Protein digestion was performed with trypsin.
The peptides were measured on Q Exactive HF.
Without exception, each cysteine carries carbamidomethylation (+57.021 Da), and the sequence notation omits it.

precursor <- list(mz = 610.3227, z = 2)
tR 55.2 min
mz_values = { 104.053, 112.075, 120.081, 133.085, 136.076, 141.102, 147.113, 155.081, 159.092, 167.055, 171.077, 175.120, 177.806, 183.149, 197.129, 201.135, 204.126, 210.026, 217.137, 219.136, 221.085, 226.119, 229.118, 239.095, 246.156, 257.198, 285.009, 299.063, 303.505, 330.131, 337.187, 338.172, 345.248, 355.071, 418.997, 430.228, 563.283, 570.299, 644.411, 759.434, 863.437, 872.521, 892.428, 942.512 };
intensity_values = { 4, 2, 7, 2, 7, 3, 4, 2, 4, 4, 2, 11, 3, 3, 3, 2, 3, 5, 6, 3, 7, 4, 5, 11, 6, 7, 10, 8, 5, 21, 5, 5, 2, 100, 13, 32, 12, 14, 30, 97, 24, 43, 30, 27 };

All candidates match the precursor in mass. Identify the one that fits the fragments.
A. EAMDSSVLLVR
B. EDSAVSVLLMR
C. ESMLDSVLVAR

Pick C, ESMLDSVLVAR. Totals of matched b and y ions: 1 for A, 1 for B and 5 for C.

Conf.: probable, 95%
Fragment assignments:
759.434: y7
872.521: y8
644.411: y6
175.120: y1
246.156: y2
104.053: M immonium